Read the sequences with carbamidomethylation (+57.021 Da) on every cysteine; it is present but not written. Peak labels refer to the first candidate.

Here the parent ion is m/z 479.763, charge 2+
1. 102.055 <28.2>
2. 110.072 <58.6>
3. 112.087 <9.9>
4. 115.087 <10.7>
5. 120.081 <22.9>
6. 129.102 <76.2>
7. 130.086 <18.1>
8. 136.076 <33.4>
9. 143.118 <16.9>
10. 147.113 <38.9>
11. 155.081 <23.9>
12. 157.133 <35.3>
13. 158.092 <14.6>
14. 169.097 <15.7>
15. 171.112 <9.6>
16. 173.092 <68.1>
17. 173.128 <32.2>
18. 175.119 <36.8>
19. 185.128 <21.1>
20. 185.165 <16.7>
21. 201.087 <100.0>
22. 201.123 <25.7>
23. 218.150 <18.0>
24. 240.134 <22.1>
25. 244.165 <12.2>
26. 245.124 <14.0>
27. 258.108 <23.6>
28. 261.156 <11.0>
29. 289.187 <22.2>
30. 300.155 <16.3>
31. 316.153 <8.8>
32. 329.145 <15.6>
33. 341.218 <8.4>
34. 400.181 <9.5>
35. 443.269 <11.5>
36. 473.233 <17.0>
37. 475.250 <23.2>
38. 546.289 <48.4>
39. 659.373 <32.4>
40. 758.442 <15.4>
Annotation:
mz,ion
147.11,y1
218.15,y2
289.19,y3
475.25,y5
546.29,y6
659.37,y7
758.44,y8
201.09,b2
300.16,b3
129.10,y1-H2O
130.09,y1-NH3
201.12,y2-NH3
173.09,a2
157.13,internal LA-CO
185.13,internal LA
258.11,internal AGE
329.15,internal AGEA
341.22,internal VLAG
102.06,E immonium
Rank 1: AEVLAGEAAK
Confidence in the match: 0.99
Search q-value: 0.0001 | Species: Neurospora crassa | Neutral mass: 957.511 Da | Order not shown by the fragments: A1-E2, G6-E7

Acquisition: Organism(s): Neurospora crassa. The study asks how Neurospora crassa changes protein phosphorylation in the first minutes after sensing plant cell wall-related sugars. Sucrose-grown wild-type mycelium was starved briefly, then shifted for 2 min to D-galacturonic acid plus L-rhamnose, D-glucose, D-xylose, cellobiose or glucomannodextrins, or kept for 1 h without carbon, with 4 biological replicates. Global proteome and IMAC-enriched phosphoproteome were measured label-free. Experimental condition: strain: FGSC 2489; genotype: wild type; medium: Vogel's salts, pre-grown on 2% sucrose; treatment: glucomannodextrins; dose: 2 mM; time: 2 minute. Proteins were cut into peptides with trypsin. The experiment used Q Exactive as its mass spectrometer.